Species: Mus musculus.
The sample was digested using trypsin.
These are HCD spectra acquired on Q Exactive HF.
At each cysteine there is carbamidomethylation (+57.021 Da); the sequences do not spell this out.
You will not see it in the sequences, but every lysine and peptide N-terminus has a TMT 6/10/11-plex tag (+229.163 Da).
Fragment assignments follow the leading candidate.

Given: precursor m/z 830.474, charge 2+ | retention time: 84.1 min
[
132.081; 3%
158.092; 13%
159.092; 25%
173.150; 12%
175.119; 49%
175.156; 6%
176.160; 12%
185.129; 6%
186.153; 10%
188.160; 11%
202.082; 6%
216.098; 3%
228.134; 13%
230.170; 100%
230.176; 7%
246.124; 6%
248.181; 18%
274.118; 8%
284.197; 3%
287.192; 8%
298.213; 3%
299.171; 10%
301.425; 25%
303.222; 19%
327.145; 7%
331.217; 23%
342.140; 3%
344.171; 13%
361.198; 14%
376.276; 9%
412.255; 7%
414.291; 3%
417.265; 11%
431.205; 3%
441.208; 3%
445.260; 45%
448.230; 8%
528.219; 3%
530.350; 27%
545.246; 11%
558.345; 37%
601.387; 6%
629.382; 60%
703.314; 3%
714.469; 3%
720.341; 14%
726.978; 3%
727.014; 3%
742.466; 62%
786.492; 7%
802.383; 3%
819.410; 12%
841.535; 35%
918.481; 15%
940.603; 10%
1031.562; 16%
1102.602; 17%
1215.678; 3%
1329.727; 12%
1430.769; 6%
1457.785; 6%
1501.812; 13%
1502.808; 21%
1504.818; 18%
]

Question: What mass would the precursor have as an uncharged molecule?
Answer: Computed: 1658.933 Da. Method: (m/z − 1.00728) × 2.

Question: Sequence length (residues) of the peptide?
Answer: 13 amino acid residues.

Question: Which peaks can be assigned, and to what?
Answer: y1 +R at 175.119, y2 +W at 361.198, y3 +S at 448.230, y6 +GTN at 720.341, y7 +V at 819.410, y8 +V at 918.481, y9 +L at 1031.562, y10 +A at 1102.602, y11 +L at 1215.678, y12 +N at 1329.727, b1 +T at 331.217, b2 +N at 445.260, b3 +L at 558.345, b4 +A at 629.382, b5 +L at 742.466, b6 +V at 841.535, b7 +V at 940.603, y1-NH3 at 158.092, y2-NH3 at 344.171, y3-NH3 at 431.205, y4-NH3 at 545.246, y6-NH3 at 703.314, y7-NH3 at 802.383, a1 at 303.222, a2 at 417.265, a3 at 530.350, a4 at 601.387, a5 at 714.469, LA internal at 185.129, NS internal at 202.082, TN internal at 216.098, NL internal at 228.134, SW-CO internal at 246.124, SW internal at 274.118, ALV internal at 284.197, LAL internal at 298.213, NLA internal at 299.171, NLAL internal at 412.255, W immonium at 159.092, tag ion at 230.170

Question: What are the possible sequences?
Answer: TNLALVVGTNSWR
Certainty: 0.99

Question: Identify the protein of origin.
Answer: Sodium/calcium exchanger 1 (Slc8a1, P70414), residues 730 to 742.

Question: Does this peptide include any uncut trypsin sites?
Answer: None present.